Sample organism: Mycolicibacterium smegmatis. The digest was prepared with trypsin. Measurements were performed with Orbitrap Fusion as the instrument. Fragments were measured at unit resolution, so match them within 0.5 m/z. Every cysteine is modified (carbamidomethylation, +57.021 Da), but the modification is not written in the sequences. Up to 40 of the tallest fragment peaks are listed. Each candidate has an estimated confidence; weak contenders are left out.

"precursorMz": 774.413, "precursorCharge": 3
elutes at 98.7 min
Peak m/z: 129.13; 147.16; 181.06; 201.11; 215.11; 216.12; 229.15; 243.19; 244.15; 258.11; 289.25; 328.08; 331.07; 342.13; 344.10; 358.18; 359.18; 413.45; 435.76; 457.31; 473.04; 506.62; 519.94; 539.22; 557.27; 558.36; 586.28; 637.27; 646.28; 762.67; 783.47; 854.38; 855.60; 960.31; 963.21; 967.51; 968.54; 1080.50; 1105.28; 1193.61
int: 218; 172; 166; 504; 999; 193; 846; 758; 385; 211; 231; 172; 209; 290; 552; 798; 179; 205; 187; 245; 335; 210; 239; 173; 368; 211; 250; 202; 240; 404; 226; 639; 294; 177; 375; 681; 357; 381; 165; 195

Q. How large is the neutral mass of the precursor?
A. A neutral mass of 2320.217 Da follows from (m/z − 1.00728) × 3.

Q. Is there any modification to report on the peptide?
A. No reportable modification.

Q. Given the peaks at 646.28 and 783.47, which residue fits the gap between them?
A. Gap of 137.19 observed, consistent with residue mass 137.06 for histidine (H).

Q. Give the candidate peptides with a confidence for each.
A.
* LEDLDLVSQDLLIAHAGELEK (99%)

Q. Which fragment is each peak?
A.
147.16	y1
646.28	y6
783.47	y7
854.38	y8
967.51	y9
1080.50	y10
1193.61	y11
762.67	y14++
243.19	b2
358.18	b3
586.28	b5
129.13	y1-H2O
258.11	y2-H2O
215.11	a2
359.18	b3 isotope
968.54	y9 isotope

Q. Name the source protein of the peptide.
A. DNA protection during starvation protein (dps, A0R692), residues 127 to 147.

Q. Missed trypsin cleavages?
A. None present.

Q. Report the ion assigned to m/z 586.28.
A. The peak at m/z 586.28 is assigned to b5, which represents the first 5 residues (LEDLD), charge 1+.